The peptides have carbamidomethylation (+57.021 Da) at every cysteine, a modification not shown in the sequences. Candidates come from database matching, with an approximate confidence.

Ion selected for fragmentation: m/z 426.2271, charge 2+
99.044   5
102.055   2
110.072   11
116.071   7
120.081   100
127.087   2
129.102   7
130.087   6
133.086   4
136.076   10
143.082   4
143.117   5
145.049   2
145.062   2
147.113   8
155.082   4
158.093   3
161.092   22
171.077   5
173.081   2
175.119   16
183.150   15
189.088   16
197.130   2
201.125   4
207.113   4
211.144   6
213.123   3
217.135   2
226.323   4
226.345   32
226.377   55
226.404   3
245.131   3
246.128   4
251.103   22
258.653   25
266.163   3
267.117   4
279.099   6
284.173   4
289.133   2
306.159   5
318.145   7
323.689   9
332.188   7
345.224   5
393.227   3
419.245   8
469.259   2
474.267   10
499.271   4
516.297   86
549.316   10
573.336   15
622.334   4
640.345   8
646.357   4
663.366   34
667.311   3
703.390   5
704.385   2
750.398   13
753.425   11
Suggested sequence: TSFPLMR
How sure: 0.99
Modified residues: none; Theoretical neutral mass: 850.4371 Da; Error: +3.0 ppm; Explained intensity: 54%; Bonds covered: 6 of 6; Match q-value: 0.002; Source protein: SUN domain-containing ossification factor (SUCO, Q9UBS9); Residues: 1072-1078; Species: Homo sapiens
Labelled peaks: imm(F) at 120.081 | y1-NH3 at 158.093 | a2 at 161.092 | b2-H2O at 171.077 | y1 at 175.119 | int PL-CO at 183.150 | b2 at 189.088 | int PL at 211.144 | int FP-CO at 217.135 | int FP at 245.131 | y4^2+ at 258.653 | y2-NH3 at 289.133 | y2 at 306.159 | b3-H2O at 318.145 | y5^2+ at 332.188 | y3 at 419.245 | y4-NH3 at 499.271 | y4 at 516.297 | y5 at 663.366 | y6 at 750.398

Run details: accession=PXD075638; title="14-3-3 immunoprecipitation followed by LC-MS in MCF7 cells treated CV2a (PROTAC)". The analysed material came from Homo sapiens. The sample: strain: MCF7; material: cells; extract: pan-14-3-3 immunoprecipitation. Cleavage enzyme: trypsin. For these measurements the instrument was Orbitrap Exploris 480 and fragmentation was done by HCD.